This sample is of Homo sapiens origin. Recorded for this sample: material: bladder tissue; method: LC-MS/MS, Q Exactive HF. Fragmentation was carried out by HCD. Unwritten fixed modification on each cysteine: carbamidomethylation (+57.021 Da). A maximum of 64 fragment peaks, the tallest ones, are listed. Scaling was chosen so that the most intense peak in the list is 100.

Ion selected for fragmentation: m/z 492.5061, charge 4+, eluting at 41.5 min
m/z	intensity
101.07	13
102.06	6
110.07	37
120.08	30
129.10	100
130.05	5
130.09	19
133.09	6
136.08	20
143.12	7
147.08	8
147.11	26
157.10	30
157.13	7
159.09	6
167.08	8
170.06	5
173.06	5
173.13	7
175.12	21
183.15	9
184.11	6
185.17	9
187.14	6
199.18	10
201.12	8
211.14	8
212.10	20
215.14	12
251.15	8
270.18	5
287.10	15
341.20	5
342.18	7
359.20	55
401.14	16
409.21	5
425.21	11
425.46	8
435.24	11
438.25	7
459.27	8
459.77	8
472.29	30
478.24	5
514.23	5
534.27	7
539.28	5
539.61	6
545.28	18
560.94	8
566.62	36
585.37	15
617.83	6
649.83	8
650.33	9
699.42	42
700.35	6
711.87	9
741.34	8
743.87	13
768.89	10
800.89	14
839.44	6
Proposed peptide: GVLPNSTHEDGILRPSM(ox)K
Confidence: 0.99
Modifications: oxidation on M17; Precursor error: +0.6 ppm; Source protein: Tight junction protein 1 (TJP1, Q07157); Species: Homo sapiens; Observed mass: 1965.995 Da; Order not shown by the fragments: G1-V2, H8-D10, G11-R14, P15-M17
Peaks accounted for:
ion	m/z
y(1)	147.11
y(4)	478.24
y(8)^2	459.27
y(11)^2	649.83
y(12)^2	700.35
y(13)^2	743.87
y(14)^2	800.89
y(14)^3	534.27
y(15)^3	566.62
y(15)^4	425.21
b(2)	157.10
b(3)	270.18
y(1)-NH3	130.09
y(11)-CH4SO^2	617.83
y(13)-CH4SO^2	711.87
y(14)-CH4SO^2	768.89
a(2)	129.10
int. RPS	341.20
E immonium	102.06
H immonium	110.07
y(15)^4 13C	425.46
y(8)^2 13C	459.77
y(11)^2 13C	650.33